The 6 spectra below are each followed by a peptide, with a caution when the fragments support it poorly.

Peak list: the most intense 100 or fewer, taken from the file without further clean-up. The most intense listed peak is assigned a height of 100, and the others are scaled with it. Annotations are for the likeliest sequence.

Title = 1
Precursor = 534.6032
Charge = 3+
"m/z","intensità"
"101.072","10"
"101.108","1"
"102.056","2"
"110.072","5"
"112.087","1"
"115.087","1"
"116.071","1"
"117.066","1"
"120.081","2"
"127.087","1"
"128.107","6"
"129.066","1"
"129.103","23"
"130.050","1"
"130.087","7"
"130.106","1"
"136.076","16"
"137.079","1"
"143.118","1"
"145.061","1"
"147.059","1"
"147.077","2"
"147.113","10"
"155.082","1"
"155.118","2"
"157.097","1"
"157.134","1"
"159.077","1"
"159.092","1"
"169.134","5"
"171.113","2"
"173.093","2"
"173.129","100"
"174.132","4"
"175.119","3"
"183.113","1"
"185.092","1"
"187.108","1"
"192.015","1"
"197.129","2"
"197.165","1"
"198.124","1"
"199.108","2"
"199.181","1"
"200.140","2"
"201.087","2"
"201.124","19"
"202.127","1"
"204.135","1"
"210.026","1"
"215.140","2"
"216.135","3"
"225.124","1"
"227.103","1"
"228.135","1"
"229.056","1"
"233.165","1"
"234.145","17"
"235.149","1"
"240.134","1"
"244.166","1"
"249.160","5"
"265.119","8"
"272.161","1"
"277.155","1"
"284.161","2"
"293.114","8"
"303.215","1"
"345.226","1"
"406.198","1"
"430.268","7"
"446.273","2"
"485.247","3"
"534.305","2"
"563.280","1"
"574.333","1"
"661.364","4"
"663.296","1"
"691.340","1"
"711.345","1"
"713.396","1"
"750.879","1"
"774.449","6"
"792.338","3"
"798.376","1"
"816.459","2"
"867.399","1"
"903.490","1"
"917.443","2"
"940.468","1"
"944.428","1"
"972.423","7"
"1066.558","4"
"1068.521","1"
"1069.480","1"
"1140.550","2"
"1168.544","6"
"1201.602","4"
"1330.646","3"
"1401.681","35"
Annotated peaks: 147.113 (y1 +K), 234.145 (y2 +S), 430.268 (y4 +PV), 691.340 (y6 +SC(pam)), 917.443 (y8 +PE), 1201.602 (y10 +QR), 1330.646 (y11 +E), 1401.681 (y12 +A), 750.879 (y13^2 +V), 201.124 (b2 +TV), 272.161 (b3 +A), 129.103 (y1-H2O), 130.087 (y1-NH3), 216.135 (y2-H2O), 183.113 (b2-H2O), 173.129 (a2), 244.166 (a3), 143.118 (int. VA-CO), 169.134 (int. PV-CO), 171.113 (int. VA), 173.093 (int. AE-CO), 187.108 (int. VS), 197.129 (int. PV), 199.108 (int. PE-CO), 201.087 (int. AE), 227.103 (int. PE), 284.161 (int. PVS), 485.247 (int. AEQR), 101.072 (imm(Q)), 101.108 (imm(K)), 102.056 (imm(E)), 112.087 (imm(R-NH3)), 130.106 (y1-H2O M+1), 174.132 (a2 M+1), 202.127 (b2 M+1), 235.149 (y2 M+1)
Rank 1: TVAEQRPESC(pam)PVSK 70%

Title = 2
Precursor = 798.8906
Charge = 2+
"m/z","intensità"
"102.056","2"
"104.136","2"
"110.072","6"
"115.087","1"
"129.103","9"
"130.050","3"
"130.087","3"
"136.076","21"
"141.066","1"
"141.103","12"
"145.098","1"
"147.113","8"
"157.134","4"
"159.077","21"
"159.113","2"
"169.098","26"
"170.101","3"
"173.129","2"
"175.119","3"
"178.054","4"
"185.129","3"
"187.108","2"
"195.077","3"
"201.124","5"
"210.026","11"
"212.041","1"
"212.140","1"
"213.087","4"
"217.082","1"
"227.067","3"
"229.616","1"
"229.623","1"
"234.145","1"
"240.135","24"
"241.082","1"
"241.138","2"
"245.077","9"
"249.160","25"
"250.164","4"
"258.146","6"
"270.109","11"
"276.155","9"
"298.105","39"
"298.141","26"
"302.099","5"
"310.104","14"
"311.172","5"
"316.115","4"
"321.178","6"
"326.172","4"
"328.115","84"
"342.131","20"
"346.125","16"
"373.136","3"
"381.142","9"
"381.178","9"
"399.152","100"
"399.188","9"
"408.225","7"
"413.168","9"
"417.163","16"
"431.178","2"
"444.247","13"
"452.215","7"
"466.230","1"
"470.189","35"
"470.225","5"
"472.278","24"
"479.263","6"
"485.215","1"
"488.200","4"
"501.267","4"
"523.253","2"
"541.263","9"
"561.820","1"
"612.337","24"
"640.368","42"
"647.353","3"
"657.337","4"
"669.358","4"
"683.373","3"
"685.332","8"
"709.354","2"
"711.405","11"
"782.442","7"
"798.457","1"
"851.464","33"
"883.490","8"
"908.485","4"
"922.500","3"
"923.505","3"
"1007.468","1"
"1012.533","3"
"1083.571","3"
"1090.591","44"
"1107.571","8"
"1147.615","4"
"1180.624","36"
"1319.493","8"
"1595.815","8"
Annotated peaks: 147.113 (y1 +K), 276.155 (y2 +E), 472.278 (y4 +PV), 640.368 (y6 +PA), 711.405 (y7 +A), 782.442 (y8 +A), 883.490 (y9 +T), 1012.533 (y10 +E), 1083.571 (y11 +A), 1180.624 (y12 +P), 245.077 (b2 +(fo)-SE), 346.125 (b3 +T), 417.163 (b4 +A), 129.103 (y1-H2O), 130.087 (y1-NH3), 258.146 (y2-H2O), 227.067 (b2-H2O), 328.115 (b3-H2O), 399.152 (b4-H2O), 217.082 (a2), 240.135 (int. APA), 298.141 (int. PAE), 311.172 (int. AAPA), 326.172 (int. PVE), 399.188 (int. ETAP), 470.225 (int. PAETA), 541.263 (int. PAETAA), 102.056 (imm(E)), 241.138 (int. APA M+1)
Rank 1: (fo)-SETAPAETAAPAPVEK 75% / S(fo)ETAPAETAAPAPVEK 10%
These differ only in where the modification sits.

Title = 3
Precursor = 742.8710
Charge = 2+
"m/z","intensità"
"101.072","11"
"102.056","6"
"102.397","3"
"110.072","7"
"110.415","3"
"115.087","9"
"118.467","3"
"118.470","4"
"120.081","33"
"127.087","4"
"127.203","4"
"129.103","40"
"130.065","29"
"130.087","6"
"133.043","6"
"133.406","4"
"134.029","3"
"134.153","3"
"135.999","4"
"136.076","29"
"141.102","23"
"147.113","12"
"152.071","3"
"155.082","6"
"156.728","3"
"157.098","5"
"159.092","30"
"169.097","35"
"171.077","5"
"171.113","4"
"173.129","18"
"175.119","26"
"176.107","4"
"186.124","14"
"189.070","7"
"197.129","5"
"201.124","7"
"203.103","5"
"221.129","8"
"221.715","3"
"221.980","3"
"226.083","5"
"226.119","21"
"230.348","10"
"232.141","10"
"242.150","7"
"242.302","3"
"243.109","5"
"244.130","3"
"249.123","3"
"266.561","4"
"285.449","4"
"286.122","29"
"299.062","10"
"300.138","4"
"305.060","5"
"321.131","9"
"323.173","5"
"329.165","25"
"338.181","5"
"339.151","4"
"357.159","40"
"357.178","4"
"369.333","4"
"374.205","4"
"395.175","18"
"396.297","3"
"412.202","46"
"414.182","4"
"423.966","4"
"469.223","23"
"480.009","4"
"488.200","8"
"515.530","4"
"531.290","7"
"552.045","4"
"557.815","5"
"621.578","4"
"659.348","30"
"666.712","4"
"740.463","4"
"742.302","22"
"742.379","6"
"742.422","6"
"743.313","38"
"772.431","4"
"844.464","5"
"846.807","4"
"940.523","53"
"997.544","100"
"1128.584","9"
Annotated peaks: 175.119 (y1 +R), 531.290 (y4 +GIE(cam)), 659.348 (y6 +GA), 772.431 (y7 +L), 940.523 (y9 +PA), 997.544 (y10 +G), 1128.584 (y11 +M), 189.070 (b2 +MG), 286.122 (b3 +P), 357.159 (b4 +A), 488.200 (b5 +M), 339.151 (b4-H2O), 329.165 (a4), 226.119 (int. GPA), 242.150 (int. ALG), 300.138 (int. PAM), 357.178 (int. GIE(cam))
Rank 1: MGPAMGPALGAGIE(cam)R 70%

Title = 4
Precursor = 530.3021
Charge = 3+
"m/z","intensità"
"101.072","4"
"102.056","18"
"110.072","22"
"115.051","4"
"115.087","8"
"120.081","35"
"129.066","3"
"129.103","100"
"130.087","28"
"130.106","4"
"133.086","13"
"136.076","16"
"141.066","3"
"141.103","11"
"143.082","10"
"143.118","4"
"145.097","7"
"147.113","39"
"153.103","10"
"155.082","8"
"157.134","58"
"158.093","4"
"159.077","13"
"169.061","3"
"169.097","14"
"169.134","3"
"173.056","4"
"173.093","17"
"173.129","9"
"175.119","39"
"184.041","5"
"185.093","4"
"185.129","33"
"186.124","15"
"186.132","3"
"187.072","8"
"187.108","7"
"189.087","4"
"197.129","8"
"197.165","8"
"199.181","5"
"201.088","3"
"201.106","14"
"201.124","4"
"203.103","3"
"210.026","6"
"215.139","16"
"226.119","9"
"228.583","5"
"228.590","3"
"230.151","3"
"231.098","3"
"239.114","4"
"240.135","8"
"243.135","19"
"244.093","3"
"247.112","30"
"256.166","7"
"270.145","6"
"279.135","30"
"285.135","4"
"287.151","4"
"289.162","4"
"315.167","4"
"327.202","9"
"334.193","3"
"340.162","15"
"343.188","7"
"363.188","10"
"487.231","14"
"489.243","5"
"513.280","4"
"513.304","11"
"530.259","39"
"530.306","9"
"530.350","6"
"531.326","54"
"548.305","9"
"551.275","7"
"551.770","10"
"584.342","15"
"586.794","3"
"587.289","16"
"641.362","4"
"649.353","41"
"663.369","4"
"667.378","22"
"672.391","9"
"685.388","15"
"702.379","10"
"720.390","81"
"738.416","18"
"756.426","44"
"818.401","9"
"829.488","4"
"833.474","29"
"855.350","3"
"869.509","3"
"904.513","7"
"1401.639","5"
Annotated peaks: 147.113 (y1 +K), 363.188 (y3 +SE), 548.305 (y4 +K(cam)), 649.353 (y5 +T), 720.390 (y6 +A), 833.474 (y7 +L), 904.513 (y8 +A), 513.304 (b5), 584.342 (b6 +A), 685.388 (b7 +T), 756.426 (b8 +A), 869.509 (b9 +L), 129.103 (y1-H2O), 130.087 (y1-NH3), 173.093 (y3-H2O^2), 702.379 (y6-H2O), 667.378 (b7-H2O), 334.193 (b7-H2O^2), 738.416 (b8-H2O), 530.306 (precursor^3), 256.166 (int. ALA), 315.167 (int. AAAT), 102.056 (imm(E)), 130.106 (y1-H2O M+1)
Rank 1: KLEAAATALATK(cam)SEK 60% / KLEAAATALATKSE(cam)K 15%
These differ only in where the modification sits.

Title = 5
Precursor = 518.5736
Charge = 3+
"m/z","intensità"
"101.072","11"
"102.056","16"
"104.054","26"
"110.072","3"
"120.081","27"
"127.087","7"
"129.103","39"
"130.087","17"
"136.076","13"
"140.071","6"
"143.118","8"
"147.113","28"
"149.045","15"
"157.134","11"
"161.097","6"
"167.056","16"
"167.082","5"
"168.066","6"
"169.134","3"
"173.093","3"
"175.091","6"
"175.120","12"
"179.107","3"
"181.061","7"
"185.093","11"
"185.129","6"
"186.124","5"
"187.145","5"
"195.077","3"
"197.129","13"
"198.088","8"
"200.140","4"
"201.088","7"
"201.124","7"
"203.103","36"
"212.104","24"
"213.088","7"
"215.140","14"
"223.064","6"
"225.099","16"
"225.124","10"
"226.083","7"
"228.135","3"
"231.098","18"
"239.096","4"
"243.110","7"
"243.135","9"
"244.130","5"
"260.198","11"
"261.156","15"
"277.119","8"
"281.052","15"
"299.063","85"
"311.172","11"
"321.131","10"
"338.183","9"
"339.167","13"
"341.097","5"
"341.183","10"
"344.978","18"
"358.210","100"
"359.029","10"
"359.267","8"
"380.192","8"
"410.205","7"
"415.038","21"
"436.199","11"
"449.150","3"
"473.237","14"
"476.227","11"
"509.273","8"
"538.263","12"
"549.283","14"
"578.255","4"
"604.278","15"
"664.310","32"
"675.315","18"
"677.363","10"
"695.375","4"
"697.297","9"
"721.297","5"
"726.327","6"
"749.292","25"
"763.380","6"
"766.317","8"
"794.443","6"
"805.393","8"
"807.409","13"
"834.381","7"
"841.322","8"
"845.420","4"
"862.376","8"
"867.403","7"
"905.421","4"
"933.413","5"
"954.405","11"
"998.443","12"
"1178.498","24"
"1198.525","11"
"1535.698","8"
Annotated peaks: 147.113 (y1 +K), 261.156 (y2 +N), 358.210 (y3 +P), 473.237 (y4 +D), 604.278 (y5 +M), 675.315 (y6 +A), 845.420 (y8 +GL), 1198.525 (y11 +AE(na)M), 243.110 (b2 +QN), 578.255 (b5 +LAE(na)), 766.317 (b7 +MG), 129.103 (y1-H2O), 130.087 (y1-NH3), 244.130 (y2-NH3), 341.183 (y3-NH3), 225.099 (b2-H2O), 226.083 (b2-NH3), 338.183 (b3-H2O), 339.167 (b3-NH3), 410.205 (b4-NH3), 749.292 (b7-NH3), 862.376 (b8-NH3), 933.413 (b9-NH3), 1178.498 (b11-H2O), 101.072 (a1), 104.054 (imm(M))
Rank 1: QNLAEMGLAMDPNK + a sodium ion in place of a proton (+21.982 Da) (site open) 90%

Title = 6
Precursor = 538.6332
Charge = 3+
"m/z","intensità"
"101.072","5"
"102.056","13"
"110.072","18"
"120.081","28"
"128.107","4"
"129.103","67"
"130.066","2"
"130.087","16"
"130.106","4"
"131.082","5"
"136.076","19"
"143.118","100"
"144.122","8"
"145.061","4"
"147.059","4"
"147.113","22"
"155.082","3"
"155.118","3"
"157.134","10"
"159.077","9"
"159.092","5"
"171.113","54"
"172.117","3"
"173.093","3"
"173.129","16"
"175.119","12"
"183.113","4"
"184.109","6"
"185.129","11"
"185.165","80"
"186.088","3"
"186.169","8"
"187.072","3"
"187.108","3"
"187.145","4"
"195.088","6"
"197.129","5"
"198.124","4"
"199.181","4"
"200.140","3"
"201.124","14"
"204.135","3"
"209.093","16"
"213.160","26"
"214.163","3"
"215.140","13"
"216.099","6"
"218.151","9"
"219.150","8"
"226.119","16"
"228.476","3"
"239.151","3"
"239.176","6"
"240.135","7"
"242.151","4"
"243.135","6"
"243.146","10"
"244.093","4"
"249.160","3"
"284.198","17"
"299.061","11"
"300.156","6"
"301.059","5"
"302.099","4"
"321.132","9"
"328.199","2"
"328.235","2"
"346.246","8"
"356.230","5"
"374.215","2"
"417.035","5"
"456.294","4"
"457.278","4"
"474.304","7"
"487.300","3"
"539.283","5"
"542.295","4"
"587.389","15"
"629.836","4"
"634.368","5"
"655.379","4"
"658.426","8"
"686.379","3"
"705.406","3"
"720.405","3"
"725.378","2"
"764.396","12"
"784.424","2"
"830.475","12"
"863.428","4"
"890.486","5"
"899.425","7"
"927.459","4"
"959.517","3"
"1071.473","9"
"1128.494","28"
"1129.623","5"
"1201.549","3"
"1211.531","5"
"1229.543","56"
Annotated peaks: 147.113 (y1 +K), 218.151 (y2 +A), 346.246 (y3 +K), 474.304 (y4 +Q), 587.389 (y5 +L), 658.426 (y6 +A), 830.475 (y7 +D(cam)), 959.517 (y8 +E), 1129.623 (y10 +GL), 629.836 (y11^2 +E), 686.379 (y12^2 +L), 243.146 (b2 +NK), 356.230 (b3 +L), 542.295 (b5 +EG), 655.379 (b6 +L), 784.424 (b7 +E), 129.103 (y1-H2O), 130.087 (y1-NH3), 200.140 (y2-H2O), 201.124 (y2-NH3), 456.294 (y4-H2O), 457.278 (y4-NH3), 226.119 (b2-NH3), 328.235 (a3), 101.072 (imm(Q)), 102.056 (imm(E)), 130.106 (y1-H2O M+1)
Rank 1: NKLEGLED(cam)ALQKAK 90%

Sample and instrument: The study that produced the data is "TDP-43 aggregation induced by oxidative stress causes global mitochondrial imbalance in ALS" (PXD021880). The specimen is from Mus musculus. Protease used: trypsin. Tandem mass spectra were obtained on Q Exactive HF. These are deconvoluted peaks, so an ion of higher charge, the precursor included, can appear at its 1+ m/z.